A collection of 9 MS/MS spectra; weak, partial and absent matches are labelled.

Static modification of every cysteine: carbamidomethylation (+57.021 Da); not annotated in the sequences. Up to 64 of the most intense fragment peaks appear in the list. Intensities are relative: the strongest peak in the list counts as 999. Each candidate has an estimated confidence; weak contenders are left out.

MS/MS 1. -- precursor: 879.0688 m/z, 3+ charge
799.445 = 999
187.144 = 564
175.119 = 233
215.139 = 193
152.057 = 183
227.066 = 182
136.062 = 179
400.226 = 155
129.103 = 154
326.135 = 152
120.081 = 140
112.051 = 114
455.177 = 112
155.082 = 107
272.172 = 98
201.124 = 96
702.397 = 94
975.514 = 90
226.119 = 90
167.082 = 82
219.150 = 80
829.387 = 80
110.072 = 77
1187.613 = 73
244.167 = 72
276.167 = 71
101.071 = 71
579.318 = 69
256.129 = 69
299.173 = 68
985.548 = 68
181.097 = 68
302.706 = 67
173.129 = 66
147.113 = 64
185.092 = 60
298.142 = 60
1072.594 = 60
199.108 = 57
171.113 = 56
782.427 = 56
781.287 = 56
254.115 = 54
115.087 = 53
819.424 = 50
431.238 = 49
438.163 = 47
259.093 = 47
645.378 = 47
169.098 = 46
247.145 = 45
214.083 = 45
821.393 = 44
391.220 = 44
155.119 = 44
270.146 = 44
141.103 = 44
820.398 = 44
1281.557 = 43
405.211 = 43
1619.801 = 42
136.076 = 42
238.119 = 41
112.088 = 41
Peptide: TISDPQHTNSMS[Phospho]PSSSVPGTLNAAR (about even); or TISDPQHTNS[Phospho]MSPSSSVPGTLNAAR (less likely); or TIS[Phospho]DPQHTNSMSPSSSVPGTLNAAR (less likely); or TISDPQHTNSMSPS[Phospho]SSVPGTLNAAR (less likely)
Marked peaks, assuming the first: imm. Q at 101.07, imm. H at 110.07, imm. R-NH3 at 112.09, int. PG at 155.08, int. PS-H2O at 167.08, int. IS-CO at 173.13, y(1) at 175.12, int. PS at 185.09, a(2) at 187.14, int. IS at 201.12, b(2) at 215.14, int. PQ at 226.12, int. PGT-H2O at 238.12, int. PGT at 256.13, int. LNA at 299.17, y(8)-H2O^2 at 391.22, y(8)^2 at 400.23, y(4) at 431.24, y(6) at 645.38, y(7) at 702.40, y(8)-NH3 at 782.43, y(8) at 799.45, y(17)-H3PO4^2 at 829.39, y(10) at 985.55, y(11) at 1072.59, b(12)-H3PO4 at 1281.56

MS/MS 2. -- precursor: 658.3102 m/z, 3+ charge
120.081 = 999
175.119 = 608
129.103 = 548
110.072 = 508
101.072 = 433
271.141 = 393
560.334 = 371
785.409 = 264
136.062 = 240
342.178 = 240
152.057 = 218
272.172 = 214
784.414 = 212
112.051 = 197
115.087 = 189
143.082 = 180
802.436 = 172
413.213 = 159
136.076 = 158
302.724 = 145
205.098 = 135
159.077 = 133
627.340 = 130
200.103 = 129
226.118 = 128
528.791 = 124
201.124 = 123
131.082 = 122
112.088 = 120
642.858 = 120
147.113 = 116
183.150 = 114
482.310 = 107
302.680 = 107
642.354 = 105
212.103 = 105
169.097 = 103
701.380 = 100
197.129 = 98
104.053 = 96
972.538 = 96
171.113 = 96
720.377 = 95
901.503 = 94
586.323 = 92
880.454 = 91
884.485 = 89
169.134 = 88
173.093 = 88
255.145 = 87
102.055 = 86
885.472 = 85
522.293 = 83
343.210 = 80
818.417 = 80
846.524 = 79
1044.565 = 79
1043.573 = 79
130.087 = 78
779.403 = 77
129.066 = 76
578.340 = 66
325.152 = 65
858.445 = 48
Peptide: EY[Phospho]HSSPIPQQVHFPAR (less likely); or EYHSS[Phospho]PIPQQVHFPAR (less likely); or HSS[Phospho]KVSSATQTSQEFLR (less likely)
Marked peaks, assuming the first: imm. Q at 101.07, a(1) at 102.06, imm. H at 110.07, imm. R-NH3 at 112.09, imm. F at 120.08, imm. Y at 136.08, y(1) at 175.12, y(3) at 343.21, y(5) at 627.34

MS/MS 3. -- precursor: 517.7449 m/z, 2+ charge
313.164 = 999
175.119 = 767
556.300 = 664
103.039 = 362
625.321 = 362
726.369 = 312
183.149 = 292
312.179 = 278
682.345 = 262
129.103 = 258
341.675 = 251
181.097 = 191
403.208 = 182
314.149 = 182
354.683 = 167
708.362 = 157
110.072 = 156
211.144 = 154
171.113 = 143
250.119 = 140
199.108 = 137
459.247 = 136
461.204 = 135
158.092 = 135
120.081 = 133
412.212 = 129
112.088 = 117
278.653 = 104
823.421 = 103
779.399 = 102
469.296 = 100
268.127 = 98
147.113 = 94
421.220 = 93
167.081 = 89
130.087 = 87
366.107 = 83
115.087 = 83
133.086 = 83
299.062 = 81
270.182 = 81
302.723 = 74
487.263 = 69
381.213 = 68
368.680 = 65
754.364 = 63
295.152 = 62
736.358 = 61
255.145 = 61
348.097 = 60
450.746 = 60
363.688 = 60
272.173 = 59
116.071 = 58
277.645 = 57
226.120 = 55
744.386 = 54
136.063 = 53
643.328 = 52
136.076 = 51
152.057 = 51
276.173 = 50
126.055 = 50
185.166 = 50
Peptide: LPTS[Phospho]PFHR (highly likely)
Marked peaks: imm. H at 110.07, imm. R-NH3 at 112.09, imm. F at 120.08, y(1)-NH3 at 158.09, int. PT-CO at 171.11, y(1) at 175.12, int. PT-H2O at 181.10, a(2) at 183.15, int. PT at 199.11, b(2) at 211.14, y(4)^2 at 278.65, y(2)-NH3 at 295.15, y(2) at 312.18, y(5)-H3PO4^2 at 313.16, int. PTS[Phospho]-H2O at 348.10, y(6)-H3PO4^2 at 363.69, int. PTS[Phospho] at 366.11, b(4)-H3PO4 at 381.21, y(7)-H3PO4^2 at 412.21, y(3) at 459.25, y(7)^2 at 461.20, y(4) at 556.30, y(5)-H3PO4 at 625.32, y(6)-H3PO4 at 726.37, y(7)-H3PO4 at 823.42

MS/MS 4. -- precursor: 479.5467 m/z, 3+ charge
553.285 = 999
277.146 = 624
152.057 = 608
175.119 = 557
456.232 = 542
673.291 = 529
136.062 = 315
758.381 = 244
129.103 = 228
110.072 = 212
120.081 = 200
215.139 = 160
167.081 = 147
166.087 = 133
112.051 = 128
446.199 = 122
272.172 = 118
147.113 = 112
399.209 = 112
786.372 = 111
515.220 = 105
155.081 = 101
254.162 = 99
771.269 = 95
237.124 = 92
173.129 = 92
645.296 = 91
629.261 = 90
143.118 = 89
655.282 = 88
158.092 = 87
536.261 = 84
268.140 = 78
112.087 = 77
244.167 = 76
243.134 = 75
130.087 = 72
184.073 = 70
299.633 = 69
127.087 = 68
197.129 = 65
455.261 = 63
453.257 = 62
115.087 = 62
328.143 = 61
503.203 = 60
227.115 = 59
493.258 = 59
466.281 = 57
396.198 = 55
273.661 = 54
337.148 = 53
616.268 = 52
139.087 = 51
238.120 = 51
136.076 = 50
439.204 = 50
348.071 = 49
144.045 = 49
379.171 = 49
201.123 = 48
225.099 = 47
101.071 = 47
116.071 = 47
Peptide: SRSDS[Phospho]TGLPGSHR (more likely than not); or SRSDST[Phospho]GLPGSHR (less likely)
Marked peaks, assuming the first: imm. H at 110.07, imm. R-NH3 at 112.09, int. PG-CO at 127.09, int. PG at 155.08, y(1)-NH3 at 158.09, y(1) at 175.12, int. SH at 225.10, b(2)-NH3 at 227.12, y(5)-H2O^2 at 268.14, y(5)^2 at 277.15, b(7)-H3PO4^2 at 337.15, int. PGSH at 379.17, y(3) at 399.21, y(4)-NH3 at 439.20, b(4) at 446.20, y(4) at 456.23, b(5)-H3PO4 at 515.22, y(5)-NH3 at 536.26, y(5) at 553.29, b(6)-H3PO4 at 616.27, b(7)-H3PO4 at 673.29, b(7) at 771.27, b(8)-H3PO4 at 786.37

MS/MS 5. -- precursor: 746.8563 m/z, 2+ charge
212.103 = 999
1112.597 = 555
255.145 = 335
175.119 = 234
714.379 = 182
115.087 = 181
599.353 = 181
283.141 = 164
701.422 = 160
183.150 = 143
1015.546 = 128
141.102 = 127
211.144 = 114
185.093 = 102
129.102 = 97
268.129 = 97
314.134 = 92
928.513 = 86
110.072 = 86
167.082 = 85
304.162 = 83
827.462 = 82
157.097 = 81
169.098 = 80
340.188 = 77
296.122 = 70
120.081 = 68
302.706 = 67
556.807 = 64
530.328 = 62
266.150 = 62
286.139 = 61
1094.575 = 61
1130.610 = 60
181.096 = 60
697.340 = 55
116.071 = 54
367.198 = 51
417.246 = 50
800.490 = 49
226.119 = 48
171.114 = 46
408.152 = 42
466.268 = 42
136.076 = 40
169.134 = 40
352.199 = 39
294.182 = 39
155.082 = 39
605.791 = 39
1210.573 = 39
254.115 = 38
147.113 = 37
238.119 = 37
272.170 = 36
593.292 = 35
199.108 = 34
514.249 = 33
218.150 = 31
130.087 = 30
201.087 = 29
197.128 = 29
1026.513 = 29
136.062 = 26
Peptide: GGPAPSTIDS[Phospho]LLER (almost certain)
Marked peaks: int. PA-CO at 141.10, int. GP at 155.08, int. PS-CO at 157.10, int. PS-H2O at 167.08, int. PA at 169.10, y(1) at 175.12, int. PS at 185.09, b(3) at 212.10, int. GPA at 226.12, a(4) at 255.15, int. PAP at 266.15, int. PST-H2O at 268.13, b(4) at 283.14, int. PST at 286.14, y(2) at 304.16, y(3) at 417.25, int. PSTID at 514.25, y(4) at 530.33, y(10)-H3PO4^2 at 556.81, y(5)-H3PO4 at 599.35, y(10)^2 at 605.79, y(6)-H3PO4 at 714.38, y(7)-H3PO4 at 827.46, y(8)-H3PO4 at 928.51, y(9)-H3PO4 at 1015.55, y(10)-H3PO4 at 1112.60, y(10) at 1210.57

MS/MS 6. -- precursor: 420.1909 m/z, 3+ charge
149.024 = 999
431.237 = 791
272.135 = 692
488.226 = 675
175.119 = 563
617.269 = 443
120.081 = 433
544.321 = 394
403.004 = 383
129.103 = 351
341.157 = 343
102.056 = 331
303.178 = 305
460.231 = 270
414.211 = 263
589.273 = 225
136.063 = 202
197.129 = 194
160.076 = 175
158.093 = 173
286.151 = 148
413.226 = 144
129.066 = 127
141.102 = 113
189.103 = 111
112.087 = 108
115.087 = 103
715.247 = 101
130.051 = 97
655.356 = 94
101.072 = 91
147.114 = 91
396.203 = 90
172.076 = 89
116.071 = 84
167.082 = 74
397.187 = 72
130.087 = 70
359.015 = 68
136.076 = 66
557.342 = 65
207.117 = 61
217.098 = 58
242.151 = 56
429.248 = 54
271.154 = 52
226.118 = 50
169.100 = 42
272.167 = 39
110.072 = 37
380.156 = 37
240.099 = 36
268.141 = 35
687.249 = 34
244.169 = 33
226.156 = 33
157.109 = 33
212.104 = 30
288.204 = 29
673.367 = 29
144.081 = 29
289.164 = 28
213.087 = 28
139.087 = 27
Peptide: RDS[Phospho]FEIQQR (almost certain)
Marked peaks: imm. Q at 101.07, imm. E at 102.06, imm. R-NH3 at 112.09, imm. F at 120.08, y(1)-H2O at 157.11, y(1)-NH3 at 158.09, y(1) at 175.12, int. IQ at 242.15, b(2) at 272.14, y(2)-NH3 at 286.15, y(2) at 303.18, b(3)-H3PO4 at 341.16, y(3)-H2O at 413.23, y(3)-NH3 at 414.21, y(3) at 431.24, b(4)-H3PO4 at 488.23, y(4) at 544.32, b(5)-H3PO4 at 617.27, y(5)-H2O at 655.36, y(5) at 673.37, a(5) at 687.25, b(5) at 715.25

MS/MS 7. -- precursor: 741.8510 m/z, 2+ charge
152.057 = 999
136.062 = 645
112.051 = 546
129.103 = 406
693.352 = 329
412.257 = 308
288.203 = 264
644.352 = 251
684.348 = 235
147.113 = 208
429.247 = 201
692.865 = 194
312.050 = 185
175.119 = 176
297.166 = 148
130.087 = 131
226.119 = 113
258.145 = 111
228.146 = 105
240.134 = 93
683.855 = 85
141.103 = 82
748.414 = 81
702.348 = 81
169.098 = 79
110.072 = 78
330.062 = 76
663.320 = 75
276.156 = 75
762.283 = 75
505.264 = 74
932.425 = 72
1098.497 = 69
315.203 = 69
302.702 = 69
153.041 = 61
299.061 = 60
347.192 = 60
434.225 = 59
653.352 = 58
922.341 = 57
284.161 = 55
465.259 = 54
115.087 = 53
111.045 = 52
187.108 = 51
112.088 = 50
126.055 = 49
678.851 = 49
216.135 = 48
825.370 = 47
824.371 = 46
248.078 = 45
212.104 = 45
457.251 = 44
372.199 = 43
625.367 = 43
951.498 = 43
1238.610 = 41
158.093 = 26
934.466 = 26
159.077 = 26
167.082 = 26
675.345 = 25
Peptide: QSRPQST[Phospho]IASAEK (more likely than not); or QSRPQS[Phospho]TIASAEK (less likely)
Marked peaks, assuming the first: imm. R-NH3 at 112.09, y(1)-H2O at 129.10, y(1)-NH3 at 130.09, y(1) at 147.11, y(2)-H2O at 258.15, y(2) at 276.16, y(3) at 347.19, b(3) at 372.20, y(4) at 434.23, y(5) at 505.26, b(6) at 684.35, precursor-H3PO4^2 at 692.87, b(9)-H3PO4 at 951.50, b(12)-H3PO4 at 1238.61

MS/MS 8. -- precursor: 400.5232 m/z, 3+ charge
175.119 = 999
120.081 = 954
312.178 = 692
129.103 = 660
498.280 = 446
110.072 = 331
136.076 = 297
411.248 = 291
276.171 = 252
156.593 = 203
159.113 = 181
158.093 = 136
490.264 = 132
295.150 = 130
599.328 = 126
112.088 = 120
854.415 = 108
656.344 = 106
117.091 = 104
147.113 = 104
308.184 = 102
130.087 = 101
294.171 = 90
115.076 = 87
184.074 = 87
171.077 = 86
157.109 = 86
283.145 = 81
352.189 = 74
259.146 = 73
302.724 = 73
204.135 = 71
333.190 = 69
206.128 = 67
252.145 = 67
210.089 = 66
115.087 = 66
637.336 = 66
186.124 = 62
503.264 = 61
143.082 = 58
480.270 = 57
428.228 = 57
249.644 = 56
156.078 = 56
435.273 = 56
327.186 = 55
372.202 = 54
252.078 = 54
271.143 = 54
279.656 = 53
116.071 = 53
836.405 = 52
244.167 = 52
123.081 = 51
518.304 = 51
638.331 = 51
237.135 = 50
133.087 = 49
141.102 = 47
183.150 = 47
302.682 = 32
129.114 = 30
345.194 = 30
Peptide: KFS[Phospho]TGTSVHR (more likely than not); or KFST[Phospho]GTSVHR (less likely)
Marked peaks, assuming the first: imm. H at 110.07, imm. R-NH3 at 112.09, imm. F at 120.08, imm. R at 129.11, y(2)^2 at 156.59, y(1)-H2O at 157.11, y(1)-NH3 at 158.09, y(1) at 175.12, y(3)^2 at 206.13, int. VH at 237.14, y(4)^2 at 249.64, b(2)-NH3 at 259.15, b(2) at 276.17, y(2)-NH3 at 295.15, y(2) at 312.18, b(3)-H3PO4 at 345.19, y(3) at 411.25, y(4)-H2O at 480.27, y(4) at 498.28, b(5)-H3PO4 at 503.26, y(5) at 599.33, y(6)-H2O at 638.33, y(6) at 656.34

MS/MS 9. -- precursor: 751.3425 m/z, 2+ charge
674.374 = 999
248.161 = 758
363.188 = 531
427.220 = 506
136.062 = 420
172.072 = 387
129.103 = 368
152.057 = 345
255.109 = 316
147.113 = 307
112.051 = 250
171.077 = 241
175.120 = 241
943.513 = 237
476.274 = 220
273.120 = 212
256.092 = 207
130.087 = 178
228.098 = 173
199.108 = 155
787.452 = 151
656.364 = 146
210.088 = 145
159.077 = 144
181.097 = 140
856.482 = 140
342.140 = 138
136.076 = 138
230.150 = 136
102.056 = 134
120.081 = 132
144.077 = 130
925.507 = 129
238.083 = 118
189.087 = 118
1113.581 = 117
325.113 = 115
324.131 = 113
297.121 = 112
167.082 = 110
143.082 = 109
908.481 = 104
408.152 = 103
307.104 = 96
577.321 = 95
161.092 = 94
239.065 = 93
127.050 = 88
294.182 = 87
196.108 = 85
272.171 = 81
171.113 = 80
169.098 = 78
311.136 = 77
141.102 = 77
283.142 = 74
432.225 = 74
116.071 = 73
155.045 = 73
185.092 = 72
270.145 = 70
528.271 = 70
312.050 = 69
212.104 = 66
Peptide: NGTSTSS[Phospho]LPTIDTK (more likely than not); or NGTSTS[Phospho]SLPTIDTK (less likely)
Marked peaks, assuming the first: y(1)-H2O at 129.10, y(1)-NH3 at 130.09, a(2) at 144.08, y(1) at 147.11, b(2)-NH3 at 155.05, int. GT at 159.08, int. TS-CO at 161.09, int. TS-H2O at 171.08, int. PT-CO at 171.11, b(2) at 172.07, int. PT-H2O at 181.10, int. TS at 189.09, int. PT at 199.11, y(2)-H2O at 230.15, y(2) at 248.16, b(3)-H2O at 255.11, b(3)-NH3 at 256.09, b(3) at 273.12, b(4)-H2O at 342.14, y(3) at 363.19, int. PTID at 427.22, y(4) at 476.27, int. PTIDT at 528.27, y(5) at 577.32, y(6)-H2O at 656.36, y(6) at 674.37, y(7) at 787.45, y(8)-H3PO4 at 856.48, y(9)-H3PO4 at 943.51

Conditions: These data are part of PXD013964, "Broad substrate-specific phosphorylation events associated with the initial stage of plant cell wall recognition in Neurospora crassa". The sample was sourced from Neurospora crassa. The protein sample was treated with trypsin for digestion. Recorded on Q Exactive.